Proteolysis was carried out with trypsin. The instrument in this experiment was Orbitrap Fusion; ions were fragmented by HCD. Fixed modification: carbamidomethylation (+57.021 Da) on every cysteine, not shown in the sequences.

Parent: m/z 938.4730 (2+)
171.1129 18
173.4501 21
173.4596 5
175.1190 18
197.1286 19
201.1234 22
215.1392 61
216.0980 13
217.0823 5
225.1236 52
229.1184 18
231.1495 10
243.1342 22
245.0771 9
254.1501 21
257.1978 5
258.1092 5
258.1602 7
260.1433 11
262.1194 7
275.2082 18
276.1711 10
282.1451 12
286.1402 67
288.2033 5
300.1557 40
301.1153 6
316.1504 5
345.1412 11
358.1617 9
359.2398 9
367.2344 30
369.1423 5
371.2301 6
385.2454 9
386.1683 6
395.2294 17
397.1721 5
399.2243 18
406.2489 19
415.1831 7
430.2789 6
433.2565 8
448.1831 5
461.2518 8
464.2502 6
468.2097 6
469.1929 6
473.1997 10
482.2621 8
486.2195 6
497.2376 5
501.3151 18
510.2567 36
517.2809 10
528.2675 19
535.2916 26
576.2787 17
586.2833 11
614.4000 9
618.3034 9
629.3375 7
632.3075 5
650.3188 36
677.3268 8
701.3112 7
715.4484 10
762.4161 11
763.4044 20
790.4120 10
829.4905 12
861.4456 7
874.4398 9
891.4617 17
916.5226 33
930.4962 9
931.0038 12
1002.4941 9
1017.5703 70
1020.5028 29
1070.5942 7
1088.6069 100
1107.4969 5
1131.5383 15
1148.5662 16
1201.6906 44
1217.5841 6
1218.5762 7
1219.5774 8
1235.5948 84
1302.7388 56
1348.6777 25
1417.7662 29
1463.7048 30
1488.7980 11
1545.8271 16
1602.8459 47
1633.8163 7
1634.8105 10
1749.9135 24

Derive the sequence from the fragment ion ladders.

A precursor at m/z 938.4730 with charge 2+ means a neutral mass of 1874.931 Da.

Take water plus a proton (19.018) as the start and read the y series from the C-terminus:
y2 275.2082: +256.1904 = a mass that would fit K + K
y3 406.2489: +131.0407 = M
y4 535.2916: +129.0427 = E
y5 650.3188: +115.0272 = D
y6 763.4044: +113.0856 = L/I
y7 891.4617: +128.0573 = Q
y8 1020.5028: +129.0411 = E
y9 1148.5662: +128.0634 = Q
y10 1235.5948: +87.0286 = S
y11 1348.6777: +113.0829 = L/I
y12 1463.7048: +115.0271 = D
y14 1633.8163: +170.1115 = a mass that would fit A + V, or G + L/I
Going from the last y ion to the whole peptide (MH+): 242.12 = a mass that would fit E + L/I, or K + N

With a proton (1.007) as the starting point, the b ladder from the N-terminus reads:
b2 243.1342: +242.1269 = a mass that would fit E + L/I, or K + N
b3 300.1557: +57.0215 = G
b5 528.2675: +228.1118 = a mass that would fit D + L/I, or E + V, or M + P

From b 300.1557, y 1463.7048 and the neutral mass: 113.09 = L/I

So far the sequence reads <242.1269>GLDLSQEQLDEM<256.1904>, with masses in place of the unread parts. I and L are not distinguished.

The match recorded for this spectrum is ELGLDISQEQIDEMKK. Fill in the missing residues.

- EL: calculated 242.127, observed 242.1269
- KK: calculated 256.190, observed 256.1904
The peptide's calculated mass is 1874.930 Da.

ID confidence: 99%
Ion assignments: 215.1392 [a2], 225.1236 [b2-H2O], 243.1342 [b2], 257.1978 [y2-H2O], 275.2082 [y2], 282.1451 [b3-H2O], 286.1402 [internal-GLD], 300.1557 [b3], 316.1504 [internal-DIS], 345.1412 [internal-SQE], 358.1617 [internal-IDE], 386.1683 [internal-QEQ], 395.2294 [b4-H2O], 399.2243 [internal-LGLD], 406.2489 [y3], 473.1997 [internal-SQEQ], 486.2195 [internal-EQID], 510.2567 [b5-H2O], 517.2809 [y4-H2O], 528.2675 [b5], 535.2916 [y4], 618.3034 [y10++], 632.3075 [y5-H2O], 650.3188 [y5], 763.4044 [y6], 874.4398 [y7-NH3], 891.4617 [y7], 1002.4941 [y8-H2O], 1020.5028 [y8], 1131.5383 [y9-NH3], 1148.5662 [y9], 1217.5841 [y10-H2O], 1218.5762 [y10-NH3], 1219.5774 [y10-NH3 13C], 1235.5948 [y10], 1348.6777 [y11], 1463.7048 [y12], 1633.8163 [y14], 1634.8105 [y14 13C]